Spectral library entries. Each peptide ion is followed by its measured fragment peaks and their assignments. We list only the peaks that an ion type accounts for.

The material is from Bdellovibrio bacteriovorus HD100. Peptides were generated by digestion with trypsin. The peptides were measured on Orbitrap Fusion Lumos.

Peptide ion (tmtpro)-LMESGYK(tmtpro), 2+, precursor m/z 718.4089
305.214 64 whole tag
390.303 44 a1
418.298 100 b1
451.319 61 y1
521.343 5 a2
549.338 36 b2
614.384 19 y2
650.386 9 a3
671.404 34 y3
678.381 51 b3
737.418 8 a4
758.436 49 y4
765.412 24 b4
822.436 26 b5
887.477 20 y5
957.504 7 a6
985.495 19 b6
1018.517 26 y6
Conf.: very high